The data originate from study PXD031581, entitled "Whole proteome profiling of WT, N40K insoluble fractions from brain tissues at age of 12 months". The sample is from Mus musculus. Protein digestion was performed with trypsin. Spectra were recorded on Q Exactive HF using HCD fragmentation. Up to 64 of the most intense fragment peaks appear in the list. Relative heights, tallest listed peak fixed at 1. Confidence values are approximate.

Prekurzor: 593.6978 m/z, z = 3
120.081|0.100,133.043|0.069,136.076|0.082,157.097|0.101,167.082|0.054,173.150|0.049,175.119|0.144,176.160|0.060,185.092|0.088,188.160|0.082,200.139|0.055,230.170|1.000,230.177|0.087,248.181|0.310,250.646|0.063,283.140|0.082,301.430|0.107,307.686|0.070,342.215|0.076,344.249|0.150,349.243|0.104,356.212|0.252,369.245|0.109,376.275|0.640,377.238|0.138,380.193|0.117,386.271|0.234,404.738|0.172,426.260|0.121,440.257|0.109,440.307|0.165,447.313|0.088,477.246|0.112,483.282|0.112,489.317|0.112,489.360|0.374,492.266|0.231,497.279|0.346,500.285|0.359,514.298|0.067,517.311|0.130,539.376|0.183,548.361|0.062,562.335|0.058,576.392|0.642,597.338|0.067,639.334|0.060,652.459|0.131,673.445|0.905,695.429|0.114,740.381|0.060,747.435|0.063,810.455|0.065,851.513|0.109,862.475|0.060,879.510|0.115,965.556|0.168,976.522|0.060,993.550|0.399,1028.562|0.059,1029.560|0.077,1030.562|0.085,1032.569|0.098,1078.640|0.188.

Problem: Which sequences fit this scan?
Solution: [+229.1629]-RMPPPANLPSLK[+229.1629]
Probability: 99%
Next best: none close

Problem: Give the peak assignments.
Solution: 230.17: intact tag, 673.45: y4, 576.39: y3, 376.28: y1, 993.55: b7, 489.36: y2, 500.29: b2-NH3, 497.28: b7++, 356.21: b4++, 386.27: b1, 404.74: b5++, 965.56: a7, 517.31: b2, 380.19: internal PPAN, 879.51: b6, 477.25: internal PPPAN, 489.32: a2, 440.26: b6++, 851.51: a6, 157.10: internal PS-CO, 185.09: internal PS, 283.14: internal PAN, 307.69: b3++, 597.34: b3-NH3, 250.65: b2-NH3++, 976.52: b7-NH3, 862.48: b6-NH3, 167.08: internal PS-H2O